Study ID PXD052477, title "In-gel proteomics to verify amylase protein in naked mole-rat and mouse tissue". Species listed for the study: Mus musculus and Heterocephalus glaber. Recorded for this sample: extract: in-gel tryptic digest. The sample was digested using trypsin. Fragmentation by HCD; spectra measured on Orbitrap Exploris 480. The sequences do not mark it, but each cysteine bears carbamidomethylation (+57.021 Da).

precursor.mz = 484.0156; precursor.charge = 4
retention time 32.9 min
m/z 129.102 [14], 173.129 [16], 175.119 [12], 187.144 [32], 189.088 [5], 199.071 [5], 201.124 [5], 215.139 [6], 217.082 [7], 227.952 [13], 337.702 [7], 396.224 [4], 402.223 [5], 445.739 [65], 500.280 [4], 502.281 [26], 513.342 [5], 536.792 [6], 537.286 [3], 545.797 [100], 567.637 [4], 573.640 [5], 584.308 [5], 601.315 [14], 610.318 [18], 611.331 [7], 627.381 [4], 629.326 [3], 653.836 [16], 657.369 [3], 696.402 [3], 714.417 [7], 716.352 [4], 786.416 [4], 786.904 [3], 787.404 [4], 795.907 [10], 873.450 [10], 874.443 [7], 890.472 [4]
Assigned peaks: 173.129 [internal SI-CO], 175.119 [y1+], 187.144 [a2+], 189.088 [internal SE-CO], 199.071 [internal SE-H2O], 201.124 [internal SI], 215.139 [b2+], 217.082 [internal SE], 337.702 [y5++], 402.223 [y6++], 445.739 [y7++], 500.280 [internal ETLR], 502.281 [y8++], 513.342 [b5+], 536.792 [y9-H2O++], 537.286 [y9-NH3++], 545.797 [y9++], 573.640 [y15+++], 601.315 [y10-H2O++], 610.318 [y10++], 611.331 [y16+++], 627.381 [b6+], 653.836 [y11++], 657.369 [y5-NH3+], 696.402 [b7-H2O+], 714.417 [b7+], 786.416 [y6-NH3+], 786.904 [y14-H2O++], 787.404 [y14-H2O++ isotope], 795.907 [y14++], 873.450 [y7-NH3+], 890.472 [y7+]
Putative peptide: TLKGLNSESISEETLRR [near certain]
Modified residues: none | Precursor mass error: +2.9 ppm | Precursor neutral mass: 1932.033 Da | Order not shown by the fragments: G4-L5, E13-R16